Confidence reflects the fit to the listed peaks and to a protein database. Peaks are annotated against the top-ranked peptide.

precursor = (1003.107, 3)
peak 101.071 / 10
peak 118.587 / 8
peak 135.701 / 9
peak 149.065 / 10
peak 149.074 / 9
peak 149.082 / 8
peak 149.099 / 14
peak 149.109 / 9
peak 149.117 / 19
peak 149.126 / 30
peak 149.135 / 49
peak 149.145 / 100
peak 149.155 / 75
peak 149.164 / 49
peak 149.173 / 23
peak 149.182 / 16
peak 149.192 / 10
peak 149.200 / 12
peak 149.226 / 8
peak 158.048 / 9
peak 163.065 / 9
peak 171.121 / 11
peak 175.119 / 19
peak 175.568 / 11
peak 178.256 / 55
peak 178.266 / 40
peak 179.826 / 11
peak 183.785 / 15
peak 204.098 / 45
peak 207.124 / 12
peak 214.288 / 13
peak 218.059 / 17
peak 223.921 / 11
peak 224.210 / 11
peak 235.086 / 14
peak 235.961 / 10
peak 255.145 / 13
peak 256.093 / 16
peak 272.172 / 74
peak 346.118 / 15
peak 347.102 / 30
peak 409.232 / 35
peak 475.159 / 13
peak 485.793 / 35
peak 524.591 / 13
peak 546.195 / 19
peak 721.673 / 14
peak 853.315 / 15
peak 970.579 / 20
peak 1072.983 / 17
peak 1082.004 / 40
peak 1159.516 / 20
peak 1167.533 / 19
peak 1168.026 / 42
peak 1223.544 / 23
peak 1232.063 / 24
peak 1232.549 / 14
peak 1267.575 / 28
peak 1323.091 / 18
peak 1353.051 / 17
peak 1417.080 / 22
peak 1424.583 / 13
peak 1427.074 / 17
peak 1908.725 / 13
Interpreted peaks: 175.119: y1 +R; 272.172: y2 +P; 409.232: y3 +H; 970.579: y5 +K(+304.21)E; 485.793: y5^2; 1167.533: y17^2; 347.102: b3 +(+42.01)-SGC(+57.02); 475.159: b4 +Q; 546.195: b5 +A; 1417.080: b22^2; 255.145: y2-NH3; 1072.983: y15-NH3^2; 346.118: int. GC(+57.02)Q; 101.071: Q immonium; 1168.026: y17^2 iso1
Top candidate: (+42.01)-SGC(+57.02)QAQGDC(+57.02)C(+57.02)SRPC(+57.02)GAQDK(+304.21)EHPR
Chance of being right: 0.90
Calculated monoisotopic mass: 3006.2874 Da; Intensity explained: 27%; Bonds covered: 8 of 22; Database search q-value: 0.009; From protein: Methylthioribulose-1-phosphate dehydratase (Apip, Q9WVQ5); Protein positions: 2-24; Measured neutral mass: 3006.299 Da

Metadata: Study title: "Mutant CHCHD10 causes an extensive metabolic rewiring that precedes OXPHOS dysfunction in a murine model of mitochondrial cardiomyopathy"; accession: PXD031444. Taxon: Mus musculus. Experimental condition: material: heart. Proteins were proteolysed with trypsin. Acquisition: HCD on Orbitrap Fusion Lumos.